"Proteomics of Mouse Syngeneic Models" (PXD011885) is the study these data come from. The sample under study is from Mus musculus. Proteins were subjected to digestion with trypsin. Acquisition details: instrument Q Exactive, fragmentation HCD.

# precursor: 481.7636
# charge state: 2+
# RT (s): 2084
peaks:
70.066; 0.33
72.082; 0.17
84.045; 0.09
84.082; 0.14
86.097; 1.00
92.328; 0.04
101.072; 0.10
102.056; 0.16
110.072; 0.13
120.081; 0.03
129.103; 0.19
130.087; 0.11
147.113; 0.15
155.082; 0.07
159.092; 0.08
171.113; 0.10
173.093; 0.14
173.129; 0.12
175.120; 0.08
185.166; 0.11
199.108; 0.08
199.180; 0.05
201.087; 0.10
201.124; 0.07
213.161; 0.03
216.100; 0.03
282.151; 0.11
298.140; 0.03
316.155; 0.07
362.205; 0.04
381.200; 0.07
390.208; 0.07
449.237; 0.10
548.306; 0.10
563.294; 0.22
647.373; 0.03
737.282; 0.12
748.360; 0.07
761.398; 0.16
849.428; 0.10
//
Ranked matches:
1. LSDVVSSQK, 0.99
Molecular formula: C40H71N11O16 | Error: +4.8 ppm | Share of listed intensity explained: 53% | Bond coverage: 7 of 8 | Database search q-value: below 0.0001 | Source protein: Serine/threonine-protein kinase Chk1 (Chek1, O35280) | Taxon: Mus musculus
Interpreted peaks: 147.113: y1, 362.205: y3, 449.237: y4, 548.306: y5, 647.373: y6, 849.428: y8, 201.124: b2, 316.155: b3, 129.103: y1-H2O, 130.087: y1-NH3, 298.140: b3-H2O, 173.129: a2, 216.100: int(SQ), 72.082: immonium V, 84.045: immonium Q-NH3, 84.082: immonium K-NH3, 86.097: immonium L/I, 101.072: immonium Q